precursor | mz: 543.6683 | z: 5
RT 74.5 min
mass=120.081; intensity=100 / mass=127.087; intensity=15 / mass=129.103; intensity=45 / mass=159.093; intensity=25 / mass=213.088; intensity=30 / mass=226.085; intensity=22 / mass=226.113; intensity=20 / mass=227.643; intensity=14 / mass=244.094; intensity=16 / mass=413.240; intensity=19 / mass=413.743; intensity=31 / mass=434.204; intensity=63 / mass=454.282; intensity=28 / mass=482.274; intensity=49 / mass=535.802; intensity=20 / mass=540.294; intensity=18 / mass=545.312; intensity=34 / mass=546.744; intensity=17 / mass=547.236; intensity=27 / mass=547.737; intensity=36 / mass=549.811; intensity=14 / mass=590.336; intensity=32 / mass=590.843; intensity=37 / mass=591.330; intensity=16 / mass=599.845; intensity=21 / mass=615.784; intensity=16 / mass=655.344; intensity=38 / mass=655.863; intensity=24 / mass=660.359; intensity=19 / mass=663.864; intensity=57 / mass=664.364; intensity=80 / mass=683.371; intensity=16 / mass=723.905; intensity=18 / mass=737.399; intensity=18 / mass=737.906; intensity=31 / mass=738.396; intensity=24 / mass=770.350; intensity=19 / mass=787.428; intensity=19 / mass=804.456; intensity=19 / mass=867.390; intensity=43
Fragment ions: [(120.081, "imm(F)"), (413.240, "b7^2"), (434.204, "y7^2"), (540.294, "y4"), (546.744, "y9-H2O^2"), (547.236, "y9-NH3^2"), (547.737, "y9-NH3^2+i"), (590.336, "b11-H2O^2"), (590.843, "b11-H2O^2+i"), (655.344, "b12-NH3^2"), (663.864, "b12^2"), (664.364, "b12^2+i"), (737.399, "b13^2"), (737.906, "b13^2+i"), (770.350, "y6"), (867.390, "y7")]
Suggested sequence: SFRILAHLTGTEFMQDPDDEHVR
Chance of being right: 90%
Mods: none; Elemental formula: C118H180N34O38S; Monoisotopic mass: 2713.2918 Da; Precursor error: +4.9 ppm; Bond coverage: 6 of 22; Species: Pogona vitticeps; Neutral mass: 2713.305 Da

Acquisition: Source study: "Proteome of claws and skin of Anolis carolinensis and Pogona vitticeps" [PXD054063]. Species listed for the study: Anolis carolinensis and Pogona vitticeps. Tissue lysed in urea/thiourea/CHAPSO/DTT at 70 °C, homogenized, reduced, alkylated, SP3 bead cleanup, trypsin/LysC digestion, SPE; nano-LC Ultimate 3000 with Orbitrap Exploris 480 and FAIMS. Digestion protease: trypsin. The spectra come from Orbitrap Exploris 480, and fragmentation was by HCD.